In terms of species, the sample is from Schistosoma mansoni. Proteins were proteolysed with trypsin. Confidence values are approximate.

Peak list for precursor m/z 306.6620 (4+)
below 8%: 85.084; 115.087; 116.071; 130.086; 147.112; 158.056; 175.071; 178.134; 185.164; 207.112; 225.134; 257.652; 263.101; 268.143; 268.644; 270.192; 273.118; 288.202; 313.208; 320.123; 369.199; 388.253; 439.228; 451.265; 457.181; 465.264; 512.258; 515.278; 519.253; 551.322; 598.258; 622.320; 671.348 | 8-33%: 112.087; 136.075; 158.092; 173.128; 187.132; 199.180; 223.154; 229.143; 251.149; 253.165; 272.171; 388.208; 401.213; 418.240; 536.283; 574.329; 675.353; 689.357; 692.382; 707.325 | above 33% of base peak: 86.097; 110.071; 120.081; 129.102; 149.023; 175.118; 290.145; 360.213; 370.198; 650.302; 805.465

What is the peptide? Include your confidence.
HLHFDGVKDR (0.99)

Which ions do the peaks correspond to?
m/z 86.097: Imm-L/I
m/z 110.071: Imm-H
m/z 112.087: Imm-R-NH3
m/z 120.081: Imm-F
m/z 158.092: y(1)-NH3+
m/z 175.118: y(1)+
m/z 223.154: a(2)+
m/z 251.149: b(2)+
m/z 263.101: internal FD
m/z 268.143: b(4)++
m/z 273.118: y(2)-NH3+
m/z 290.145: y(2)+
m/z 320.123: internal FDG
m/z 360.213: a(3)+
m/z 370.198: b(3)-H2O+
m/z 388.208: b(3)+
m/z 401.213: y(3)-NH3+
m/z 418.240: y(3)+
m/z 457.181: internal HFDG
m/z 574.329: y(5)+
m/z 650.302: b(5)+
m/z 671.348: y(6)-H2O+
m/z 689.357: y(6)+
m/z 707.325: b(6)+

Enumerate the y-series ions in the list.
y1, y2, y3, y5 and y6.

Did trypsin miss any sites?
Yes, 1: after K8.

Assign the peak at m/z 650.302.
m/z 650.302 corresponds to b(5)+, i.e. the first 5 residues (HLHFD), charge 1+.